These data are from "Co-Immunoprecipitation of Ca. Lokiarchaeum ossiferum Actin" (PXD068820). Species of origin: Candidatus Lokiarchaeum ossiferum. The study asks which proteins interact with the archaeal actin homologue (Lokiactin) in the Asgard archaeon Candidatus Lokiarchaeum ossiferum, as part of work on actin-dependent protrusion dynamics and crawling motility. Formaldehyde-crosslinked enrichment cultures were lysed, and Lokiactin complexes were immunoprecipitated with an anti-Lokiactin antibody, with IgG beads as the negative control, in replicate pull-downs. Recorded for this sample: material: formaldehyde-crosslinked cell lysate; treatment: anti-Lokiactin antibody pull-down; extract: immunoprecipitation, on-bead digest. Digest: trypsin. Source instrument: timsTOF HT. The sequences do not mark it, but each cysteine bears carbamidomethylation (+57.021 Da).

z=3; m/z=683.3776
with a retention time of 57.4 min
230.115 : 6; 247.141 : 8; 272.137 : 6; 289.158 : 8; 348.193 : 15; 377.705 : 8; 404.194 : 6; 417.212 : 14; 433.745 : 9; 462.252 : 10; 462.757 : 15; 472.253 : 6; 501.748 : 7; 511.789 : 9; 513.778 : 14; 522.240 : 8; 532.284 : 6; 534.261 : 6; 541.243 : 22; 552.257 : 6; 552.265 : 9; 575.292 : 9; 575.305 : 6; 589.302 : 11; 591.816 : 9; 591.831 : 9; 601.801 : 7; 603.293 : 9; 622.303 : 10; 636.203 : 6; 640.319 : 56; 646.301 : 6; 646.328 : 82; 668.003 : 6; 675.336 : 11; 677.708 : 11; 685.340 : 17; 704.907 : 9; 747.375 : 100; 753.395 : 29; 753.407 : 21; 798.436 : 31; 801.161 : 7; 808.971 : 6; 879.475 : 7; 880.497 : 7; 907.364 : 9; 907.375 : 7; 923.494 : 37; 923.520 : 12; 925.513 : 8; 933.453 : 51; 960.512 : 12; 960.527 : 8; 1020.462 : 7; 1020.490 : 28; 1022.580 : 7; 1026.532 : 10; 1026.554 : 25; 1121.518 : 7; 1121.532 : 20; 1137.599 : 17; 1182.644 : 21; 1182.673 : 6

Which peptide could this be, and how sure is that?
KAGIEDAILDVGILVHDNR - 99%

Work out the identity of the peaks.
289.158: y2
404.194: y3
541.243: y4
640.319: y5
753.395: y6
433.745: y7^2+
923.494: y8
462.252: y8^2+
1022.580: y9
511.789: y9^2+
1137.599: y10
960.512: y18^2+
685.340: b7
798.436: b8
1026.554: b10
513.778: b10^2+
1182.644: b12
591.816: b12^2+
704.907: b14^2+
880.497: b17^2+
272.137: y2-NH3
622.303: y5-H2O
677.708: parent-NH3^3+
Likely co-fragmented peptide: VFTSWTGGGAAASR (2+), giving b3 348.193, y6 532.284, y7 589.302, y8 646.328, y9 747.375, y10 933.453, y11 1020.490, y12 1121.532